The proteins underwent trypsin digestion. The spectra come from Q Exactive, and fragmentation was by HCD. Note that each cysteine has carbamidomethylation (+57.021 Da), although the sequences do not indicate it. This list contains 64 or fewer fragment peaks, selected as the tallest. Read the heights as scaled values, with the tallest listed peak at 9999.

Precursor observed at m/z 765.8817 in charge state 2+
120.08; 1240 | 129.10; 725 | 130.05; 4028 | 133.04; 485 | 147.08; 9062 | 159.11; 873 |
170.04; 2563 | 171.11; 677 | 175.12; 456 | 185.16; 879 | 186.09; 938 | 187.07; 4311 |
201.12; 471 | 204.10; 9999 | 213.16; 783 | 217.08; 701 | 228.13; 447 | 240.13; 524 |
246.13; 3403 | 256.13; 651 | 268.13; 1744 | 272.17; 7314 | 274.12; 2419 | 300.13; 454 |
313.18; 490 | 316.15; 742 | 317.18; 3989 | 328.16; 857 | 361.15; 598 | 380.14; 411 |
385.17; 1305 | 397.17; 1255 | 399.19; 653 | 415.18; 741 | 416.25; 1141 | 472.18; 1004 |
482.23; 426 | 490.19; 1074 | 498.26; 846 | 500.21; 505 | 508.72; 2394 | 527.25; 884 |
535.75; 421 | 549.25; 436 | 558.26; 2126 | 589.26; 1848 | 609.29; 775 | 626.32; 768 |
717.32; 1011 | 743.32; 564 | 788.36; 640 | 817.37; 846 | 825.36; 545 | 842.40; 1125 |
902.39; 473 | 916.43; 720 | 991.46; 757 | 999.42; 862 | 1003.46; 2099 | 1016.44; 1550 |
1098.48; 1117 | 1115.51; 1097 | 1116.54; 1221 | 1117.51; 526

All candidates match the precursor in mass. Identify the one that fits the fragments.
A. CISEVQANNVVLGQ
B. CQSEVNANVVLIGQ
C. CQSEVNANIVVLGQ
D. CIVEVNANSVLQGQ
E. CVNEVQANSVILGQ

Candidate A, CISEVQANNVVLGQ. b and y ions matched: 13 for A, 3 for B, 6 for C, 3 for D and 3 for E.

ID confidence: 0.99
Fragment annotation: y2 (204.10) | y1 (147.08) | y2-NH3 (187.07) | y1-NH3 (130.05) | y3 (317.18) | a2 (246.13) | b2 (274.12) | b5 (589.26) | b9 (1016.44) | y4 (416.25) | b10-NH3 (1098.48) | b10 (1115.51) | b4 (490.19) | b6 (717.32) | b4-H2O (472.18) | y2-H2O (186.09) | internal VL-CO (185.16) | b9-NH3 (999.42) | internal NNV (328.16) | internal VL (213.16) | internal SEV (316.15) | internal SE (217.08) | internal LG (171.11) | internal ANNV (399.19) | b7 (788.36) | b3 (361.15) | internal NVV (313.18) | a1 (133.04) | b8 (902.39) | internal IS (201.12) | internal ANN (300.13) | internal VQ (228.13)